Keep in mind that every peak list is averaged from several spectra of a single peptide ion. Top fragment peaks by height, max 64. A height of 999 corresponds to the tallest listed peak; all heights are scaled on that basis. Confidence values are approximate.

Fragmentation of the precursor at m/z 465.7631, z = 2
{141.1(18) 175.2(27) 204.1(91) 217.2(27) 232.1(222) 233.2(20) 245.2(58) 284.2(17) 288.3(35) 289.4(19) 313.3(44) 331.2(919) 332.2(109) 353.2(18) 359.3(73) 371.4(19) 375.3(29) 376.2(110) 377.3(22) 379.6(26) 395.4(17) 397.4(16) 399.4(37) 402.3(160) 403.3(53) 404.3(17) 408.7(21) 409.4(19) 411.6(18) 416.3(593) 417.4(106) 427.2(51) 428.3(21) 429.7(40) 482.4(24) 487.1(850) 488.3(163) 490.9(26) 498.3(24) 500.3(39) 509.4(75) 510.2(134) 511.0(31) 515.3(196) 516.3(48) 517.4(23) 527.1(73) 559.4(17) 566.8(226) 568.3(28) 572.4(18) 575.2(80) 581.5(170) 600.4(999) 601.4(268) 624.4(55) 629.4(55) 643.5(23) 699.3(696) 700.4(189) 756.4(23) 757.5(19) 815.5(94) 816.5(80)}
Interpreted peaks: y1 +R at 175.2, y2 +L at 288.3, y3 +A at 359.3, y4 +G at 416.3, y6 +IA at 600.4, y7 +V at 699.3, b2 +C[Carbamidomethyl]A at 232.1, b3 +V at 331.2, b5 +IA at 515.3, b7 +GA at 643.5, b8 +L at 756.4, b3-H2O at 313.3, a2 at 204.1, y4 13C at 417.4, b5 13C at 516.3, y6 13C at 601.4, y7 13C at 700.4
Putative peptide: C[Carbamidomethyl]AVIAGALR (high)
Modifications: carbamidomethylation on C1
Formula: C39H71N13O11S
Monoisotopic mass: 929.5117 Da
Intensity explained: 58%
Backbone bonds with an ion: 6 of 8
Protein match: Protoporphyrinogen IX dehydrogenase [quinone] (hemG, P0ACB4)
Organism: Escherichia coli
Stretches of unproven order: C1-A2, I4-A5

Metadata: Taxon: Escherichia coli. Note that fragmentation was by CID. Fragments were measured at unit resolution, so match them within 0.5 m/z.